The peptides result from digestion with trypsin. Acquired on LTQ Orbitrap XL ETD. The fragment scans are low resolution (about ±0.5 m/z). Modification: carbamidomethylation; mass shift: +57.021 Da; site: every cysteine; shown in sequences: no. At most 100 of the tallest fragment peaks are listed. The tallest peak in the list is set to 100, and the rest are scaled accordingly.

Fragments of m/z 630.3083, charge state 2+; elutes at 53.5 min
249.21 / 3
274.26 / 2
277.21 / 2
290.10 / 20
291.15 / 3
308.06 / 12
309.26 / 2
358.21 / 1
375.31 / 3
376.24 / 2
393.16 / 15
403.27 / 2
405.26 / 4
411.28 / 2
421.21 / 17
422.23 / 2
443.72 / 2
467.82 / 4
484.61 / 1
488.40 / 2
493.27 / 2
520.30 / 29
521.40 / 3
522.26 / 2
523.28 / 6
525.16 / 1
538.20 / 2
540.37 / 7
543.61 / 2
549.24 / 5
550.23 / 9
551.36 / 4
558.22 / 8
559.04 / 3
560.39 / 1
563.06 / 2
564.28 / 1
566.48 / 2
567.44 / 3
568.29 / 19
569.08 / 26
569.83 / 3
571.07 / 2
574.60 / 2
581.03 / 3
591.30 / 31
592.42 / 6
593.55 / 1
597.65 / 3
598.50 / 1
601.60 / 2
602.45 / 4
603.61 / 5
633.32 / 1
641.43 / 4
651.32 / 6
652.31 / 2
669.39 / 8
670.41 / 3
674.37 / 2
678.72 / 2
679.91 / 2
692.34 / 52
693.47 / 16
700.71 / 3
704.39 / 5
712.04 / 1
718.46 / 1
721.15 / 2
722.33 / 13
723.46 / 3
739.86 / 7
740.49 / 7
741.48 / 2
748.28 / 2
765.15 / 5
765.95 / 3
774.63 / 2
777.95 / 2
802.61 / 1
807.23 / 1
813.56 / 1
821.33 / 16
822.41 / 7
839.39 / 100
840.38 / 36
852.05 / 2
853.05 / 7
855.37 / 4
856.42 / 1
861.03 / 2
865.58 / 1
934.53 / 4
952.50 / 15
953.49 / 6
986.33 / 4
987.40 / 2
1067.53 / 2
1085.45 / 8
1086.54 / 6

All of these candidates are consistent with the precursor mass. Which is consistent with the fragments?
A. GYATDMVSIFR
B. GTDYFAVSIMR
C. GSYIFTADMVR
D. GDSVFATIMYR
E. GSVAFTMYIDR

The answer is C. Matching the b and y ions to the spectrum gives 7 for A, 6 for B, 17 for C, 3 for D and 7 for E.

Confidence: high, 99%
Assignments:
* 274.26 = y2
* 290.10 = b3-H2O
* 308.06 = b3
* 393.16 = a4
* 403.27 = b4-H2O
* 405.26 = y3
* 421.21 = b4
* 422.23 = b4 M+1
* 520.30 = y4
* 521.40 = y4 M+1
* 550.23 = b5-H2O
* 551.36 = b5-H2O M+1
* 568.29 = b5
* 591.30 = y5
* 592.42 = y5 M+1
* 651.32 = b6-H2O
* 652.31 = b6-H2O M+1
* 669.39 = b6
* 670.41 = b6 M+1
* 692.34 = y6
* 693.47 = y6 M+1
* 722.33 = b7-H2O
* 723.46 = b7-H2O M+1
* 740.49 = b7
* 741.48 = b7 M+1
* 821.33 = y7-H2O
* 839.39 = y7
* 840.38 = y7 M+1
* 855.37 = b8
* 856.42 = b8 M+1
* 934.53 = y8-H2O
* 952.50 = y8
* 953.49 = y8 M+1
* 1085.45 = b10
* 1086.54 = b10 M+1